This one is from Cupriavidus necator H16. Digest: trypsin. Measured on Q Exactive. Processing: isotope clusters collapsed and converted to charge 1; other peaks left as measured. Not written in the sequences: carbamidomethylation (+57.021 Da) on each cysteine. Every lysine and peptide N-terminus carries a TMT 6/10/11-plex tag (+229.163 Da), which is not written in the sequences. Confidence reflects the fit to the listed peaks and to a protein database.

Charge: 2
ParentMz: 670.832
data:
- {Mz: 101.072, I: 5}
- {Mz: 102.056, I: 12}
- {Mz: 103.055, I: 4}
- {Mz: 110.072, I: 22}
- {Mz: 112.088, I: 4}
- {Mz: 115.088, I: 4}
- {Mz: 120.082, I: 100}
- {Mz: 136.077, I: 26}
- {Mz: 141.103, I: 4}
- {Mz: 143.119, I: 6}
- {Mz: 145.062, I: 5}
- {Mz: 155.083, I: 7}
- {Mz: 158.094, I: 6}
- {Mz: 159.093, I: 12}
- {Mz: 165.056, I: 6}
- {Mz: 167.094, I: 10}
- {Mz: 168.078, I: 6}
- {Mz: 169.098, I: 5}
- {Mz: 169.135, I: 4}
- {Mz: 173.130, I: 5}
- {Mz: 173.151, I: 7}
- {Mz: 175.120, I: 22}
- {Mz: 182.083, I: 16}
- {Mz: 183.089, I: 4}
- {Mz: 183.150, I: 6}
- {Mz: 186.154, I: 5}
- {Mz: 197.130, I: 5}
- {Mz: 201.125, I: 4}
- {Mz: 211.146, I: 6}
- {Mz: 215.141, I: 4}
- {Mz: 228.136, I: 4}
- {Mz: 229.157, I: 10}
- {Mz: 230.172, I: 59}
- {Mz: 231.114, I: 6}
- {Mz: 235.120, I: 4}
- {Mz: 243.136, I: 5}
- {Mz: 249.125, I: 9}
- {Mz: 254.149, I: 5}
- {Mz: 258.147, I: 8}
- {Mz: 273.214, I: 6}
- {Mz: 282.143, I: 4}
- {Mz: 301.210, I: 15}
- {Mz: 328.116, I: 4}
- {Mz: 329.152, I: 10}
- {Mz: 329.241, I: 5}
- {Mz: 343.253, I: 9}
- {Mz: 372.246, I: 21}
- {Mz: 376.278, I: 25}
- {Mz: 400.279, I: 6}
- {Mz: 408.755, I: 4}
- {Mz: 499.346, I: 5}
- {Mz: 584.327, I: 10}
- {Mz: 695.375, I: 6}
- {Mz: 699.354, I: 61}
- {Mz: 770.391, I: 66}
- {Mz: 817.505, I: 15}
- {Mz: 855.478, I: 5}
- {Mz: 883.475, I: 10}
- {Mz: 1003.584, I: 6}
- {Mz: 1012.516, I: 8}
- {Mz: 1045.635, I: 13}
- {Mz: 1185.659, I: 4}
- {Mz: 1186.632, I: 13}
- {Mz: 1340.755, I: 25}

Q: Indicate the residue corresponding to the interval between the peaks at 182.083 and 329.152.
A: Here the gap is 147.069, a match for phenylalanine (F) with its residue mass of 147.068.

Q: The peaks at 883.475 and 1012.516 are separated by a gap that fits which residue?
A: Observed difference: 129.041. Matching residue: glutamate (E). Residue mass: 129.043.

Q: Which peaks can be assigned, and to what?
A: 182.083 (y1), 329.152 (y2), 301.210 (b1), 372.246 (b2), 584.327 (b4), 699.354 (b5), 770.391 (b6), 883.475 (b7), 1012.516 (b8), 273.214 (a1), 855.478 (a7), 141.103 (int(AP-28)), 169.098 (int(AP)), 215.141 (int(IE-28)), 243.136 (int(IE)), 328.116 (int(PDD)), 102.056 (imm E), 120.082 (imm F), 136.077 (imm Y), 230.172 (cleaved tag)

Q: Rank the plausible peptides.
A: AAPDDAIEFY (99%)

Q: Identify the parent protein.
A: MBL fold metallo-hydrolase (H16_B1182, Q0K201), residues 144 to 153.

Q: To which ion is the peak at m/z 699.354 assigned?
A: You are looking at b5 at m/z 699.354, which corresponds to the first 5 residues (AAPDD), charge 1+.

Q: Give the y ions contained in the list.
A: y1 and y2.

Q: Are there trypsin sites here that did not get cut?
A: No.